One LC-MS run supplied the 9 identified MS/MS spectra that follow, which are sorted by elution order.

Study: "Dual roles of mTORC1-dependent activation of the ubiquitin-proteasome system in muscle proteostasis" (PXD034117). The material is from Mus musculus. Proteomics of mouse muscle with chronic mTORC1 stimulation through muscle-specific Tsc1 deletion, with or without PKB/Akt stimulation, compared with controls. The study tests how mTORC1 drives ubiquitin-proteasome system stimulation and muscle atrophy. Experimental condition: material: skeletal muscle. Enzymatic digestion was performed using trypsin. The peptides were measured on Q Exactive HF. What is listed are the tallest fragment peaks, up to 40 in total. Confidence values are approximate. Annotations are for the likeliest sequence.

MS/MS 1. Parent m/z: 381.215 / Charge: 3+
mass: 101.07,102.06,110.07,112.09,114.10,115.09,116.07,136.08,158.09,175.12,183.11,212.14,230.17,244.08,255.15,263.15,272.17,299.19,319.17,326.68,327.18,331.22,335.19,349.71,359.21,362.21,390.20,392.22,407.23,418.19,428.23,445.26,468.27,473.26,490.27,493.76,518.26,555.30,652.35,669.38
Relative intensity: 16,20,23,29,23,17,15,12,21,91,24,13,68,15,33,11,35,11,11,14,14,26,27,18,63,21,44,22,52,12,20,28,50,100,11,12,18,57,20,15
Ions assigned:
m/z 175.12: y1
m/z 272.17: y2
m/z 669.38: y6
m/z 335.19: y6(2+)
m/z 392.22: y7(2+)
m/z 359.21: b1
m/z 473.26: b2
m/z 158.09: y1-NH3
m/z 255.15: y2-NH3
m/z 468.27: y4-NH3
m/z 555.30: y5-NH3
m/z 652.35: y6-NH3
m/z 326.68: y6-NH3(2+)
m/z 331.22: a1
m/z 445.26: a2
m/z 102.06: imm(E)
m/z 112.09: imm(R-NH3)
m/z 230.17: tag ion
Hits: {"[TMT6plex]-ENPSGRPR": 0.95}
Molecular formula: C44[13C]4H81N16[15N]O15; Calculated mass: 1140.6203 Da; Matched intensity: 63%

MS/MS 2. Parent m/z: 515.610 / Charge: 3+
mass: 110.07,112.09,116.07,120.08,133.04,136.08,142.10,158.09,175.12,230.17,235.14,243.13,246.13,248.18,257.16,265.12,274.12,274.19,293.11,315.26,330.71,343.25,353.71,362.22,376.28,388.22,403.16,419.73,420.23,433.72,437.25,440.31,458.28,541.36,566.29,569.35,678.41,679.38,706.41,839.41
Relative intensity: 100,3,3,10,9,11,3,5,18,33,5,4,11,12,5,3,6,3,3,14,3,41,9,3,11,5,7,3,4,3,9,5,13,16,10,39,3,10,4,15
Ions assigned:
m/z 175.12: y1
m/z 274.19: y2
m/z 437.25: y3
m/z 566.29: y4
m/z 679.38: y5
m/z 839.41: y6
m/z 343.25: b1
m/z 440.31: b2
m/z 569.35: b3
m/z 706.41: b4
m/z 353.71: b4(2+)
m/z 433.72: b5(2+)
m/z 158.09: y1-NH3
m/z 257.16: y2-NH3
m/z 420.23: y3-NH3
m/z 315.26: a1
m/z 541.36: a3
m/z 678.41: a4
m/z 243.13: internal IE
m/z 246.13: internal C[Carbamidomethyl]I-CO
m/z 265.12: internal EY-CO
m/z 274.12: internal C[Carbamidomethyl]I
m/z 293.11: internal EY
m/z 403.16: internal C[Carbamidomethyl]IE
m/z 110.07: imm(H)
m/z 112.09: imm(R-NH3)
m/z 133.04: imm(C(cam))
m/z 136.08: imm(Y)
m/z 230.17: tag ion
Hits: {"[TMT6plex]-LPEHC[Carbamidomethyl]IEYVR": 0.99}
Molecular formula: C66[13C]4H110N17[15N]O19S; Calculated mass: 1543.8020 Da; Matched intensity: 85%; Taxon: Mus musculus

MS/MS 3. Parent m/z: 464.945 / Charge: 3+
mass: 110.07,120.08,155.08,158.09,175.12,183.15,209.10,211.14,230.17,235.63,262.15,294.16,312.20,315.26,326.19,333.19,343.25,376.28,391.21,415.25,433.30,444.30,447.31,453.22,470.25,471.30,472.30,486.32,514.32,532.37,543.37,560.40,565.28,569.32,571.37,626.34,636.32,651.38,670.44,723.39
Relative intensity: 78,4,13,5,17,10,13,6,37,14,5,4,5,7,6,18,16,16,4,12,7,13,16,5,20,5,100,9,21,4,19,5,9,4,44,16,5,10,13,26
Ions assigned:
m/z 175.12: y1
m/z 262.15: y2
m/z 333.19: y3
m/z 470.25: y4
m/z 235.63: y4(2+)
m/z 569.32: y5
m/z 626.34: y6
m/z 723.39: y7
m/z 343.25: b1
m/z 472.30: b2
m/z 571.37: b3
m/z 670.44: b4
m/z 158.09: y1-NH3
m/z 453.22: y4-NH3
m/z 315.26: a1
m/z 444.30: a2
m/z 543.37: a3
m/z 155.08: internal PG
m/z 209.10: internal HA
m/z 294.16: internal GVH
m/z 391.21: internal PGVH
m/z 110.07: imm(H)
m/z 230.17: tag ion
Hits: {"[TMT6plex]-LEVVPGVHASR": 0.99}
Molecular formula: C59[13C]4H106N17[15N]O17; Calculated mass: 1391.8088 Da; Matched intensity: 76%; Taxon: Mus musculus

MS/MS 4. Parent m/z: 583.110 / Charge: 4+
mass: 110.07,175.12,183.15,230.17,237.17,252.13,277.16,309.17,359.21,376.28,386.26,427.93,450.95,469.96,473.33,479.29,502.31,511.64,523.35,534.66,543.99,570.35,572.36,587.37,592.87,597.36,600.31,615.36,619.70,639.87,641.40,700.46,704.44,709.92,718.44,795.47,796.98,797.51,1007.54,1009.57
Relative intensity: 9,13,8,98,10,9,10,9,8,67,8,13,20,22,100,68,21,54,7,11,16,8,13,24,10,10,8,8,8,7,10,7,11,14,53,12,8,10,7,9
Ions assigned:
m/z 376.28: y1
m/z 473.33: y2
m/z 237.17: y2(2+)
m/z 587.37: y3
m/z 700.46: y4
m/z 797.51: y5
m/z 309.17: b3(2+)
m/z 592.87: b6(2+)
m/z 641.40: b7(2+)
m/z 427.93: b7(3+)
m/z 718.44: b9(2+)
m/z 479.29: b9(3+)
m/z 511.64: b10(3+)
m/z 543.99: b11(3+)
m/z 619.70: b13(3+)
m/z 570.35: y3-NH3
m/z 600.31: b3-NH3
m/z 709.92: b9-NH3(2+)
m/z 252.13: internal PPG
m/z 230.17: tag ion
Hits: {"[TMT6plex]-AC[Carbamidomethyl]RPIK[TMT6plex]PPGPPINPK[TMT6plex]": 0.99}
Molecular formula: C98[13C]12H184N25[15N]3O24S; Calculated mass: 2328.4073 Da; Matched intensity: 73%; Taxon: Mus musculus

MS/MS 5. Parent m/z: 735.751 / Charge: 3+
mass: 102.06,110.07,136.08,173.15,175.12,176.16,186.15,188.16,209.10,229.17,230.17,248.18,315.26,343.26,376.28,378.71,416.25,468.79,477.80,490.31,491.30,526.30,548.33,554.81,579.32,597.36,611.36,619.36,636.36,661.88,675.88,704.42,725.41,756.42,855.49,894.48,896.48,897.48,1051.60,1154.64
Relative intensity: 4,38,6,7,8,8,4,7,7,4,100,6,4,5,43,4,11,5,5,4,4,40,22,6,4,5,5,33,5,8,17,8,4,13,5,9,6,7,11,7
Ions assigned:
m/z 376.28: y1
m/z 491.30: y2
m/z 548.33: y3
m/z 619.36: y4
m/z 756.42: y5
m/z 378.71: y5(2+)
m/z 855.49: y6
m/z 1154.64: y9
m/z 416.25: b1
m/z 579.32: b2
m/z 468.79: b3(2+)
m/z 1051.60: b4
m/z 526.30: b4(2+)
m/z 554.81: b5(2+)
m/z 611.36: b6(2+)
m/z 675.88: b7(2+)
m/z 725.41: b8(2+)
m/z 209.10: internal HA
m/z 636.36: internal YK[TMT6plex]D
m/z 102.06: imm(E)
m/z 110.07: imm(H)
m/z 136.08: imm(Y)
m/z 230.17: tag ion
Hits: {"[TMT6plex]-WYK[TMT6plex]DGIEVHAGDK[TMT6plex]": 0.99}
Molecular formula: C93[13C]12H160N21[15N]3O27; Calculated mass: 2204.2198 Da; Matched intensity: 79%; Taxon: Mus musculus

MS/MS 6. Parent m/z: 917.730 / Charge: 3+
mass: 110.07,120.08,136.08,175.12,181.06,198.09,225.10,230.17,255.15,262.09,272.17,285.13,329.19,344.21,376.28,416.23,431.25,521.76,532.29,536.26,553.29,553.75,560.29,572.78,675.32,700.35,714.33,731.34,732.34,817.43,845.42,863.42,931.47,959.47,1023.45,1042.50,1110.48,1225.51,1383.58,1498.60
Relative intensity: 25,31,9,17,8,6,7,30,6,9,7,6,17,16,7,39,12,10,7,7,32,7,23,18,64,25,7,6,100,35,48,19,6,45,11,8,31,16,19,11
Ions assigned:
m/z 175.12: y1
m/z 272.17: y2
m/z 329.19: y3
m/z 416.23: y4
m/z 553.29: y5
m/z 700.35: y6
m/z 863.42: y7
m/z 1023.45: y8
m/z 1110.48: y9
m/z 1225.51: y10
m/z 1383.58: y12
m/z 1498.60: y13
m/z 344.21: b1
m/z 431.25: b2
m/z 560.29: b3
m/z 675.32: b4
m/z 732.34: b5
m/z 845.42: b6
m/z 959.47: b7
m/z 255.15: y2-NH3
m/z 536.26: y5-NH3
m/z 714.33: b5-H2O
m/z 1042.50: b8-CH4SO
m/z 532.29: a3
m/z 817.43: a6
m/z 931.47: a7
m/z 225.10: internal HS
m/z 262.09: internal NM[Oxidation]
m/z 285.13: internal FH
m/z 110.07: imm(H)
m/z 120.08: imm(F)
m/z 136.08: imm(Y)
m/z 230.17: tag ion
Hits: {"[TMT6plex]-NSEDGLNM[Oxidation]FDGTDSC[Carbamidomethyl]YFHSGPR": 0.99}
Molecular formula: C112[13C]4H168N31[15N]O42S2; Calculated mass: 2750.1540 Da; Matched intensity: 92%

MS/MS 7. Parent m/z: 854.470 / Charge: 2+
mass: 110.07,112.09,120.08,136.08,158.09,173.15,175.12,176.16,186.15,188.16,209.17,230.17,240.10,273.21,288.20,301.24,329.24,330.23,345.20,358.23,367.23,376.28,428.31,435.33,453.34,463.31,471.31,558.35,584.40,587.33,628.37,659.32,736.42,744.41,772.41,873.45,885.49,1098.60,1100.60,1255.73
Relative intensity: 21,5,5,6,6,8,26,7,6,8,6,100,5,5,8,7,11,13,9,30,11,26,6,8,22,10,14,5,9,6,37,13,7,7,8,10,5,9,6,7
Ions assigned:
m/z 376.28: y1
m/z 463.31: y2
m/z 736.42: y4
m/z 358.23: b1
m/z 471.31: b2
m/z 558.35: b3
m/z 744.41: b5
m/z 873.45: b6
m/z 330.23: a1
m/z 230.17: tag ion
Hits: {"[TMT6plex]-QLSGEEVSWSK[TMT6plex]": 0.99}
Molecular formula: C70[13C]8H124N16[15N]2O24; Calculated mass: 1706.9245 Da; Matched intensity: 43%; Taxon: Mus musculus

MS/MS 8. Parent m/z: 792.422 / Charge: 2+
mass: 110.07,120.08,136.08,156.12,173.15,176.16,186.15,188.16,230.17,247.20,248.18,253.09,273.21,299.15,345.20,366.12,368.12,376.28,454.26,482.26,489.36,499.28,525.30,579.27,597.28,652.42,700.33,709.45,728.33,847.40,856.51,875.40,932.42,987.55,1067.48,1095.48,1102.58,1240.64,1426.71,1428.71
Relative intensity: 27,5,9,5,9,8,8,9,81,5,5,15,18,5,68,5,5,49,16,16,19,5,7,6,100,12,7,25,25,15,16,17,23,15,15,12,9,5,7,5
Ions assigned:
m/z 376.28: y1
m/z 489.36: y2
m/z 652.42: y3
m/z 709.45: y4
m/z 856.51: y5
m/z 987.55: y6
m/z 1102.58: y7
m/z 345.20: b1
m/z 482.26: b2
m/z 597.28: b3
m/z 728.33: b4
m/z 875.40: b5
m/z 932.42: b6
m/z 1095.48: b7
m/z 579.27: b3-H2O
m/z 454.26: a2
m/z 700.33: a4
m/z 847.40: a5
m/z 1067.48: a7
m/z 253.09: internal HD
m/z 110.07: imm(H)
m/z 120.08: imm(F)
m/z 136.08: imm(Y)
m/z 230.17: tag ion
Hits: {"[TMT6plex]-DHDMFGYIK[TMT6plex]": 0.99}
Molecular formula: C67[13C]8H112N14[15N]2O19S; Calculated mass: 1582.8219 Da; Matched intensity: 85%; Taxon: Mus musculus

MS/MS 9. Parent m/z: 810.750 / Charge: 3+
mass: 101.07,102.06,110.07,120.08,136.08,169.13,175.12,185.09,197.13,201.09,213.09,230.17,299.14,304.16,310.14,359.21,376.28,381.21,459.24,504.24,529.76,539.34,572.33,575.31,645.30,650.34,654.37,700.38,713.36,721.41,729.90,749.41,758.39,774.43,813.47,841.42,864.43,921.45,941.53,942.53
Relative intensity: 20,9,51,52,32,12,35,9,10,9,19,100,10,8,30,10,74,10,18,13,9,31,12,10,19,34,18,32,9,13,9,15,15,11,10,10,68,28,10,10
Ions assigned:
m/z 175.12: y1
m/z 713.36: y5
m/z 841.42: y6
m/z 359.21: b1
m/z 650.34: b4
m/z 749.41: b5
m/z 864.43: b6
m/z 575.31: b3-H2O
m/z 721.41: a5
m/z 101.07: imm(Q)
m/z 102.06: imm(E)
m/z 120.08: imm(F)
m/z 136.08: imm(Y)
m/z 230.17: tag ion
Hits: {"[TMT6plex]-ESFGVDPVTSQNVQYFLDR": 0.90}
Molecular formula: C106[13C]4H165N26[15N]O35; Calculated mass: 2429.2066 Da; Matched intensity: 46%; Taxon: Mus musculus